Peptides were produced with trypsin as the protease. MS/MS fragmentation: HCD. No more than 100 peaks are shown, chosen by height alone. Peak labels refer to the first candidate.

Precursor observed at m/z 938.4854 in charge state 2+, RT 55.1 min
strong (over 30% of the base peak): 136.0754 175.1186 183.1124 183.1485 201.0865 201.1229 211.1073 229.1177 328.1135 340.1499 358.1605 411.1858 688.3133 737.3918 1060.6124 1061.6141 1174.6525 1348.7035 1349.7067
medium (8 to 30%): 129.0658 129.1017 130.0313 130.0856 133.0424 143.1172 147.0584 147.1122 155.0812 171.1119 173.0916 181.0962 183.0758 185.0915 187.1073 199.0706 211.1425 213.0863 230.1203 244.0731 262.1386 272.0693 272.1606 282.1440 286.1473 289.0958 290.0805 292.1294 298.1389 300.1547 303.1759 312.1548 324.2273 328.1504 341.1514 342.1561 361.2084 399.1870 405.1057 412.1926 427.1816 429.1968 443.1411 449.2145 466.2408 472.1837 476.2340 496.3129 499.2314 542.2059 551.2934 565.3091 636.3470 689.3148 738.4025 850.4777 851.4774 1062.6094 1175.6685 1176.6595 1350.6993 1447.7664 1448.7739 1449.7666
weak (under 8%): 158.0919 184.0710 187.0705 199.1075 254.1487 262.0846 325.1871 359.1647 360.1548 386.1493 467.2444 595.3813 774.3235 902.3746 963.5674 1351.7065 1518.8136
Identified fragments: 175.1186 = y1 +R, 303.1759 = y2 +Q, 466.2408 = y3 +Y, 565.3091 = y4 +V, 636.3470 = y5 +A, 737.3918 = y6 +T, 850.4777 = y7 +I, 963.5674 = y8 +I, 1060.6124 = y9 +P, 1174.6525 = y10 +N, 1348.7035 = y11 +C[+71.0371], 1447.7664 = y12 +V, 1518.8136 = y13 +A, 229.1177 = b2 +EV, 358.1605 = b3 +E, 429.1968 = b4 +A, 158.0919 = y1-NH3, 286.1473 = y2-NH3, 449.2145 = y3-NH3, 211.1073 = b2-H2O, 340.1499 = b3-H2O, 411.1858 = b4-H2O, 201.1229 = a2, 143.1172 = int. AV-CO, 155.0812 = int. TA-H2O, 171.1119 = int. AV, 173.0916 = int. TA, 183.0758 = int. EA-H2O, 183.1485 = int. PI-CO, 201.0865 = int. EA, 211.1425 = int. PI, 254.1487 = int. TAV-H2O, 272.1606 = int. TAV, 282.1440 = int. VEA-H2O, 289.0958 = int. C[+71.0371]N, 292.1294 = int. YQ, 300.1547 = int. VEA, 324.2273 = int. PII, 325.1871 = int. NPI, 386.1493 = int. C[+71.0371]NP, 496.3129 = int. PIITA, 499.2314 = int. C[+71.0371]NPI, 595.3813 = int. PIITAV, 136.0754 = Y immonium, 230.1203 = b2 isotope, 341.1514 = b3-H2O isotope, 359.1647 = b3 isotope, 412.1926 = b4-H2O isotope, 467.2444 = y3 isotope, 851.4774 = y7 isotope, 1061.6141 = y9 isotope, 1062.6094 = y9 2nd isotope, 1349.7067 = y11 isotope, 1350.6993 = y11 2nd isotope, 1351.7065 = y11 3rd isotope, 1448.7739 = y12 isotope, 1449.7666 = y12 2nd isotope
Proposed peptides:
1) EVEAVC[+71.0371]NPIITAVYQR (0.90)
PTMs: propionamide on C6 | Molecular formula: C82H134N22O26S | Calculated monoisotopic mass: 1874.9560 Da | Precursor error: +0.1 ppm | Matched intensity: 70% | Cleavages seen: 14 of 15 | Stretches of unproven order: E1-V2